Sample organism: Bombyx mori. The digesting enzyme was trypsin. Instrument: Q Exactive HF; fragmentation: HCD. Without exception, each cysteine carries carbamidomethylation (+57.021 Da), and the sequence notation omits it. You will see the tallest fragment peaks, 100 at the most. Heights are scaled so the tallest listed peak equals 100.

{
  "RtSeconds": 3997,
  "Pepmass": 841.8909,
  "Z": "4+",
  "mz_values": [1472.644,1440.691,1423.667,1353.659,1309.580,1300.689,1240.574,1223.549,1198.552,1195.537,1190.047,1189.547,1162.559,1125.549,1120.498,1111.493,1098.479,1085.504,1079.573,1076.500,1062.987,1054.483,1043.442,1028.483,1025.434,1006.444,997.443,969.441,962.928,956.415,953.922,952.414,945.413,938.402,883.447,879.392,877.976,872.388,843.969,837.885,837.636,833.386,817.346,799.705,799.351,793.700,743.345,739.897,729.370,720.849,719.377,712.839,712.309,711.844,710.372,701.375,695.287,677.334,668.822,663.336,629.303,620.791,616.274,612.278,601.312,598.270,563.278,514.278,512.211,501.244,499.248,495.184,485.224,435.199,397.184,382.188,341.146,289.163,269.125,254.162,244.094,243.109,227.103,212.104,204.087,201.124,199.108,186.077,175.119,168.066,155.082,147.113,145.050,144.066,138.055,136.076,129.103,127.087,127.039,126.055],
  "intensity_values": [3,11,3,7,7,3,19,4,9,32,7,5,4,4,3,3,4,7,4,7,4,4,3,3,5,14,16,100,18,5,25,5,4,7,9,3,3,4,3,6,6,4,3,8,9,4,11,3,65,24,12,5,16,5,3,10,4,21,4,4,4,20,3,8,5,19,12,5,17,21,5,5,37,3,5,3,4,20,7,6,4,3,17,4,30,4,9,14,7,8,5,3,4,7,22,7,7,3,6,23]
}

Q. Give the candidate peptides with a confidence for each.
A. RPPYSQPGNQDISPGGGSPYNPEPENQPDNR - high

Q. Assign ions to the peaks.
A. 969.44 = y8, 729.37 = b6, 485.22 = y8 2+, 1195.54 = y10, 953.92 = y18-H2O 2+, 720.85 = b13 2+, 677.33 = b12 2+, 501.24 = y4, 620.79 = b11 2+, 289.16 = y2, 598.27 = y10 2+, 1240.57 = b11, 962.93 = y18 2+, 227.10 = internal PE, 512.21 = internal PGNQD, 997.44 = y19-H2O 2+, 1006.44 = y19 2+, 563.28 = b10 2+, 1440.69 = b13, 743.35 = y6, 701.38 = a6, 199.11 = internal PE-CO, 1198.55 = b23 2+, 883.45 = b8, 612.28 = y5-NH3, 136.08 = Y immonium, 1190.05 = b23-NH3 2+, 1309.58 = y11, 1076.50 = b21-H2O 2+, 269.13 = internal PGN, 175.12 = y1, 1353.66 = b12, 1085.50 = b21 2+, 837.89 = precursor-NH3 4+ M+1, 837.64 = precursor-NH3 4+, 254.16 = b2, 514.28 = b4, 711.84 = b13-H2O 2+, 601.31 = b5, 499.25 = b9 2+, 397.18 = internal QPGN, 155.08 = internal PG, 1189.55 = b23-H2O 2+, 952.41 = y8-NH3, 629.30 = y5, 872.39 = y7, 244.09 = internal QD, 1223.55 = b11-NH3, 1098.48 = y9, 201.12 = internal IS, 668.82 = b12-NH3 2+, 1125.55 = b10, 1062.99 = y20 2+, 212.10 = internal NP, 341.15 = internal NPE, 1423.67 = b13-NH3, 1111.49 = y21-H2O 2+, 1120.50 = y21 2+, 127.09 = internal PG-CO, 243.11 = internal NQ, 1028.48 = b20 2+, 1472.64 = y12

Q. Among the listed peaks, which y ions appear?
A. y1, y2, y4, y5, y6, y7, y8, y9, y10, y11, y12, y18, y19, y20 and y21.

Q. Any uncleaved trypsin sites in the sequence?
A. Zero.

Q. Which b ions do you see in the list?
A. b2, b4, b5, b6, b8, b9, b10, b11, b12, b13, b20, b21 and b23.

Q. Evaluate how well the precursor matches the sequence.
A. Calculation gives m/z 841.8858, hence an error of +6.1 ppm.